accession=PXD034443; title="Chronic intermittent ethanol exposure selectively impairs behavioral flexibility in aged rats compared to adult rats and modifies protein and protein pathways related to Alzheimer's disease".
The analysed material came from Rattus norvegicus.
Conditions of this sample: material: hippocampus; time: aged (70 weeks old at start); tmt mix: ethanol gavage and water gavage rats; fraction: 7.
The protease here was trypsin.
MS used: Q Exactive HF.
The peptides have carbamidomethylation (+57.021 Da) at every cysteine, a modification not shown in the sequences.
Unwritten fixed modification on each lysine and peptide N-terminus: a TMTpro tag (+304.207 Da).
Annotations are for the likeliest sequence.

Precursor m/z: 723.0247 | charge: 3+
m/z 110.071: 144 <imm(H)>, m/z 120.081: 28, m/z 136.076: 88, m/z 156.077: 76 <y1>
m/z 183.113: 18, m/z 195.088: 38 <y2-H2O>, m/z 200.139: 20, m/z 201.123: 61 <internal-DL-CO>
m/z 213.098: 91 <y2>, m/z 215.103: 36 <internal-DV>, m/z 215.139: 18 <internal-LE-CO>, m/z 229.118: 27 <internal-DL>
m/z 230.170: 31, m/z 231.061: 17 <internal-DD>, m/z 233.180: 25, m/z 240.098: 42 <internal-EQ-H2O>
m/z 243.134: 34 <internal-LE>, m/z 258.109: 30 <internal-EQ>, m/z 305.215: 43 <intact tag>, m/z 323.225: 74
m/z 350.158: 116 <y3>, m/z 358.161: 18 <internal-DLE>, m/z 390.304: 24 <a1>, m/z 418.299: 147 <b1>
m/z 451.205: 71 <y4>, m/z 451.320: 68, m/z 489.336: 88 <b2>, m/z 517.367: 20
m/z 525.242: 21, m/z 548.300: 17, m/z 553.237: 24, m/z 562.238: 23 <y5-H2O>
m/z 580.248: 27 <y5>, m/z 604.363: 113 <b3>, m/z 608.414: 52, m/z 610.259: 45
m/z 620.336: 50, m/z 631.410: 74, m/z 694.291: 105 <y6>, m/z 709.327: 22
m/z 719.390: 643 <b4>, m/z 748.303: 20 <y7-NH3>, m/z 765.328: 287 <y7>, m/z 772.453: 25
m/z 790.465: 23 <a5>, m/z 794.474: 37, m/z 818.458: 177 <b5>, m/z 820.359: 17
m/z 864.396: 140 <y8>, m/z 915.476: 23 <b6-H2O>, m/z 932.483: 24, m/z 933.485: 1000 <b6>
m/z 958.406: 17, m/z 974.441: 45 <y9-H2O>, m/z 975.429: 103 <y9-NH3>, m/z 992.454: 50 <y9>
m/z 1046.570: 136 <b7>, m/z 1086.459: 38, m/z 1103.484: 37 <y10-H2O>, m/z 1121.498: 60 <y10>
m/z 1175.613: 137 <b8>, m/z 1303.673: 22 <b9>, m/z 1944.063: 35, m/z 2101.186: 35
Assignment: LADDVDLEQVANETHGH - very high, 99%
PTMs: only the fixed ones; Calculated monoisotopic mass: 2166.0514 Da; Precursor mass error: +0.4 ppm; Intensity explained: 83%; Species: Rattus norvegicus; Observed mass: 2166.052 Da; Peptide ends: one end was not made by the enzyme; Order not shown by the fragments: none